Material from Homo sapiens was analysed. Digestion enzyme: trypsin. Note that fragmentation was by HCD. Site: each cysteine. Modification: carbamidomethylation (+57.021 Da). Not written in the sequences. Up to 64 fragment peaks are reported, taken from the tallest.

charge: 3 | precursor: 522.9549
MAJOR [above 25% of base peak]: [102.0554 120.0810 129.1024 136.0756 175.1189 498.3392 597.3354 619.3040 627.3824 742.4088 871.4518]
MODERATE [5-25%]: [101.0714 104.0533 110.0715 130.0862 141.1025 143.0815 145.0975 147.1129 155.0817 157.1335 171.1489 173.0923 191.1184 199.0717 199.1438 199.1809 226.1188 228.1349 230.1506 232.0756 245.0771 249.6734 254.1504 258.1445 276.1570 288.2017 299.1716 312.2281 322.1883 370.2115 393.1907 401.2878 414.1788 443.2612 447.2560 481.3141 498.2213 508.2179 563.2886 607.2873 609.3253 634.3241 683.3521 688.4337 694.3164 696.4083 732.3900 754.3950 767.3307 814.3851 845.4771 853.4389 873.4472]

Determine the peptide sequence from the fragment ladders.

In neutral form, the 3+ precursor at m/z 522.9549 has a mass of 1565.843 Da.

y series from the C-terminal end, starting value H2O + H+ (19.018):
y1 175.1189: +156.1011 = R
y2 288.2017: +113.0828 = L/I
y3 401.2878: +113.0861 = L/I
y4 498.3392: +97.0514 = P
y5 627.3824: +129.0432 = E
y6 742.4088: +115.0264 = D
y7 871.4518: +129.0430 = E
Last y -> MH+ (whole peptide): 695.40 = an open gap

b ions read from the N-terminal end; the starting point is a proton (1.007):
b2 230.1506: +229.1433 = tentatively K + T, order unknown
b 443.2612: +213.1106 = tentatively G + R, or N + V, order unknown
b 597.3354: +154.0742 = tentatively G + P, order unknown
b 696.4083: +99.0729 = V

Result: <gap 229.1433><gap 213.1106><gap 154.0742>VEDEPLLR, incomplete where a mass is shown. Leu and Ile weigh the same, so both are written L.

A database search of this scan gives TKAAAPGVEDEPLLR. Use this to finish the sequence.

Gap 229.1433 -> TK (229.143)
Gap 213.1106 -> AAA (213.111)
Gap 154.0742 -> PG (154.074)
The peptide's calculated mass is 1565.841 Da.

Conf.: secure, 99%
Fragment matches: 175.1189 (y(1)); 288.2017 (y(2)); 401.2878 (y(3)); 498.3392 (y(4)); 249.6734 (y(4)++); 627.3824 (y(5)); 742.4088 (y(6)); 871.4518 (y(7)); 230.1506 (b(2)); 443.2612 (b(5)); 597.3354 (b(7)); 299.1716 (b(7)++); 696.4083 (b(8)); 481.3141 (y(4)-NH3); 853.4389 (y(7)-H2O); 143.0815 (internal AA); 155.0817 (internal PG); 226.1188 (internal APG); 245.0771 (internal ED); 254.1504 (internal PGV); 498.2213 (internal PGVED); 102.0554 (imm(E))